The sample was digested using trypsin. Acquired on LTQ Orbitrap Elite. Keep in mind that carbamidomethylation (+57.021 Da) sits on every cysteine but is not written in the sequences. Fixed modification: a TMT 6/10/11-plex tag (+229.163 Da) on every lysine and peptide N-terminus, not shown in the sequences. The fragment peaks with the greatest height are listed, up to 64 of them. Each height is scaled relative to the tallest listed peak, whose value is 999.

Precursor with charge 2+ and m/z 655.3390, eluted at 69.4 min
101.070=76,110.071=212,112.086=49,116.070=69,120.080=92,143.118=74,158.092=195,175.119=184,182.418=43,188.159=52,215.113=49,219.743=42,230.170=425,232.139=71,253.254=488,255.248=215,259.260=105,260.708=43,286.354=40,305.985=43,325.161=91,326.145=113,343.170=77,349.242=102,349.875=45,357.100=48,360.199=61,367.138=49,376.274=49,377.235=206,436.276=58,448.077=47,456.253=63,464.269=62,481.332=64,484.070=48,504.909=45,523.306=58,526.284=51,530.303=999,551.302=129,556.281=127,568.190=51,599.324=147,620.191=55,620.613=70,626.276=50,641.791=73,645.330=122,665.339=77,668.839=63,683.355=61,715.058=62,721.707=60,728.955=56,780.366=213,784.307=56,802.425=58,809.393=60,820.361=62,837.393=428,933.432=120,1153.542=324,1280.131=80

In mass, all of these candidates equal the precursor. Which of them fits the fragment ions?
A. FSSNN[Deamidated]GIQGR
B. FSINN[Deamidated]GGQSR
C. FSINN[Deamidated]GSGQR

FSSNN[Deamidated]GIQGR, choice A.

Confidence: 99%
Fragment annotation:
175.119	y1
232.139	y2
360.199	y3
530.303	y5
645.330	y6
933.432	y9
377.235	b1
464.269	b2
551.302	b3
665.339	b4
780.366	b5
837.393	b6
158.092	y1-NH3
215.113	y2-NH3
343.170	y3-NH3
456.253	y4-NH3
820.361	b6-NH3
349.242	a1
436.276	a2
523.306	a3
809.393	a6
101.070	imm(Q)
112.086	imm(R-NH3)
120.080	imm(F)
230.170	whole tag